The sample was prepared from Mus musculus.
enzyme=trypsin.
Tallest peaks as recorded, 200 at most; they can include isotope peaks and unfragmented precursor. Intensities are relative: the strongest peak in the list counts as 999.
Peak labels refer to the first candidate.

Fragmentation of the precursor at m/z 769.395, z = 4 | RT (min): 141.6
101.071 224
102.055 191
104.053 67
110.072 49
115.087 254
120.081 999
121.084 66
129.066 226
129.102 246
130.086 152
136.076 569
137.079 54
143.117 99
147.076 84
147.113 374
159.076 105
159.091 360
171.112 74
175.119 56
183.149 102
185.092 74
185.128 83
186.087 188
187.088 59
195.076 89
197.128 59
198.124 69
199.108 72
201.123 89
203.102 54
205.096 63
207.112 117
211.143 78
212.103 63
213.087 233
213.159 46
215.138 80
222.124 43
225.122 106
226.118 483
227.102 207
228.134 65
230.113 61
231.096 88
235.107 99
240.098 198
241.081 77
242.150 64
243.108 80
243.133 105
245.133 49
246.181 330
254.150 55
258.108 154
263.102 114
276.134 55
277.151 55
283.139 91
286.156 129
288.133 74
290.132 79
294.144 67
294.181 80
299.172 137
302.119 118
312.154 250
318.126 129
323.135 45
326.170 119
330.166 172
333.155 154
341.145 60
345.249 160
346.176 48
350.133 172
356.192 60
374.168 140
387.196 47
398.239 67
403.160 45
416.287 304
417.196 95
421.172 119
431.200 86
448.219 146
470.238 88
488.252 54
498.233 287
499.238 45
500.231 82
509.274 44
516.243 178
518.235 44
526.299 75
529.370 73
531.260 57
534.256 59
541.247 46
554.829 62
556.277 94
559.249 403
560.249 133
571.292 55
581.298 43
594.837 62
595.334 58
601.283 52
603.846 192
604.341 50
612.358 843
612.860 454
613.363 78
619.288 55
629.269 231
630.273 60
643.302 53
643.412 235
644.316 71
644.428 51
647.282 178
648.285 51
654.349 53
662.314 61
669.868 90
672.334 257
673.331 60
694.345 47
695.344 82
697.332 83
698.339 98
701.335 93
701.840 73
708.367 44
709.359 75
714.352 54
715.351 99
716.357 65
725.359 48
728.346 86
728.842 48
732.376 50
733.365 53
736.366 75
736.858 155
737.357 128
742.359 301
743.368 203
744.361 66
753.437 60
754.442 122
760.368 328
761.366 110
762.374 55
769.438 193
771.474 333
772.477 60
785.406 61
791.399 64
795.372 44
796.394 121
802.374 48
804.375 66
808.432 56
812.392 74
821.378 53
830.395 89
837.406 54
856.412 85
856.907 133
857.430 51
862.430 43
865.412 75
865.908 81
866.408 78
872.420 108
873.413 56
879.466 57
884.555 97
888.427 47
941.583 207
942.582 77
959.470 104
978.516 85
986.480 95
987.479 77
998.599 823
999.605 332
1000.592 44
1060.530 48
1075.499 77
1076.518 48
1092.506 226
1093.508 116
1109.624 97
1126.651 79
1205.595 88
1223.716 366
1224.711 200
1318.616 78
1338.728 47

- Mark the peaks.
  147.11 is y1 +K, 246.18 is y2 +V, 345.25 is y3 +V, 416.29 is y4 +A, 529.37 is y5 +I, 643.41 is y6 +N, 771.47 is y7 +Q, 884.56 is y8 +L, 941.58 is y9 +G, 998.60 is y10 +G, 1126.65 is y11 +Q, 1223.72 is y12 +P, 612.36 is y12 2+, 1338.73 is y13 +D, 669.87 is y13 2+, 231.10 is b2 +ET, 330.17 is b3 +V, 516.24 is b4 +W, 647.28 is b5 +M, 760.37 is b6 +L, 857.43 is b7 +P, 1318.62 is b11, 129.10 is y1-H2O, 130.09 is y1-NH3, 754.44 is y7-NH3, 1109.62 is y11-NH3, 603.85 is y12-NH3 2+, 213.09 is b2-H2O, 312.15 is b3-H2O, 498.23 is b4-H2O, 629.27 is b5-H2O, 742.36 is b6-H2O, 102.06 is a1, 203.10 is a2, 488.25 is a4, 619.29 is a5, 732.38 is a6, 143.12 is internal GL-CO, 159.08 is internal AS, 171.11 is internal GL, 183.15 is internal LP-CO, 185.13 is internal LA, 186.09 is internal GQ, 198.12 is internal PQ-CO, 199.11 is internal PE-CO, 201.12 is internal TV, 205.10 is internal FG, 207.11 is internal SF-CO, 211.14 is internal LP, 226.12 is internal PQ, 227.10 is internal PE, 228.13 is internal NI, 235.11 is internal SF, 242.15 is internal QL, 243.11 is internal QN, 245.13 is internal ML, 263.10 is internal FD, 283.14 is internal PQG, 286.16 is internal VW, 290.13 is internal WM-CO, 299.17 is internal GQL, 318.13 is internal WM, 333.16 is internal FGQ, 341.15 is internal DPQ, 350.13 is internal SFD, 356.19 is internal LQN, 374.17 is internal PEF, 398.24 is internal NIAV, 417.20 is internal VWM, 421.17 is internal ASFD, 559.25 is internal PEFGQ, 672.33 is internal PEFGQL, 101.07 is immonium Q, 104.05 is immonium M, 120.08 is immonium F, 159.09 is immonium W, 121.08 is immonium F 13C, 499.24 is b4-H2O 13C, 560.25 is internal PEFGQ 13C, 612.86 is y12 2+ 13C, 613.36 is y12 2+ 13C2, 630.27 is b5-H2O 13C, 648.29 is b5 13C, 743.37 is b6-H2O 13C, 761.37 is b6 13C, 762.37 is b6 13C2, 772.48 is y7 13C, 942.58 is y9 13C, 999.61 is y10 13C, 1224.71 is y12 13C

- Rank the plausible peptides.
  #1 ETVWMLPEFGQLASFDPQGGLQNIAVVK: 99%

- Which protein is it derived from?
  H-2 class II histocompatibility antigen, A-B alpha chain (H2-Aa, P14434), residues 67 to 94.

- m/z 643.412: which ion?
  For m/z 643.412, the assignment is y6: the last 6 residues (NIAVVK), charge 1+.

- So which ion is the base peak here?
  m/z 120.081 = immonium F; the immonium ion of phenylalanine.

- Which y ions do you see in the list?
  y1, y2, y3, y4, y5, y6, y7, y8, y9, y10, y11, y12 and y13.